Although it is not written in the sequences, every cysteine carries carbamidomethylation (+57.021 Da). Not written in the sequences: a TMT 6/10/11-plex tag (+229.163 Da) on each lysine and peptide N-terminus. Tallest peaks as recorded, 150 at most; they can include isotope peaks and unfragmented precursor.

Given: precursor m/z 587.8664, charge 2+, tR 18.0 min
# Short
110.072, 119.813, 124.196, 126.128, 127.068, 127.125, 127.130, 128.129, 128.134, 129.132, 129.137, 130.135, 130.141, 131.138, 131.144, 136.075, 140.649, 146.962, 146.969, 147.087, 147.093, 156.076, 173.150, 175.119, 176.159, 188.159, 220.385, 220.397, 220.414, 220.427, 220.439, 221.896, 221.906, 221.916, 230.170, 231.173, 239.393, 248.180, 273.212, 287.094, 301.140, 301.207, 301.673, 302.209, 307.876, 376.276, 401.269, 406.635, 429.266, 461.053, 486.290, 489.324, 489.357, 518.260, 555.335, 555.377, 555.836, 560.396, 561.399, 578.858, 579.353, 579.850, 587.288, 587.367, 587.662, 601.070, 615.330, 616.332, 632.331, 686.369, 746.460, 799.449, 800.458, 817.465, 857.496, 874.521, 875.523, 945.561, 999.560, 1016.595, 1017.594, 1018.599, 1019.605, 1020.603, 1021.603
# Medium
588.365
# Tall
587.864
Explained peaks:
| m/z | ion |
|---|---|
| 126.128 | reporter ion |
| 127.125 | reporter ion |
| 127.130 | reporter ion |
| 128.129 | reporter ion |
| 128.134 | reporter ion |
| 129.132 | reporter ion |
| 129.137 | reporter ion |
| 130.135 | reporter ion |
| 130.141 | reporter ion |
| 131.138 | reporter ion |
| 131.144 | reporter ion |
| 230.170 | whole tag |
| 231.173 | whole tag isotope |
| 273.212 | a1 |
| 301.207 | b1 |
| 302.209 | b1 isotope |
| 376.276 | y1 |
| 401.269 | a2 |
| 429.266 | b2 |
| 486.290 | b3 |
| 489.357 | y2 |
| 560.396 | y3 |
| 561.399 | y3 isotope |
| 578.858 | prec-H2O++ |
| 587.864 | prec++ |
| 588.365 | prec++ isotope |
| 615.330 | b4 |
| 616.332 | b4 isotope |
| 686.369 | b5 |
| 746.460 | y5 |
| 799.449 | b6 |
| 800.458 | b6 isotope |
| 857.496 | y6-NH3 |
| 874.521 | y6 |
| 875.523 | y6 isotope |
Ranking: {"AQGEALK": "99%"}
Modifications: only the fixed ones; Formula: C46[13C]8H93N11[15N]2O15; Theoretical neutral mass: 1173.7123 Da; Precursor error: +5.0 ppm; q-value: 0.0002; Protein: ATP synthase subunit b (atpF, A0A6P1ZK30)

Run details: Taxon: Oceanidesulfovibrio marinus. Sample conditions: run type: fraction series; strain: CS1; material: cells. Enzyme: trypsin. Mass spectrometer Q Exactive Plus, fragmentation HCD.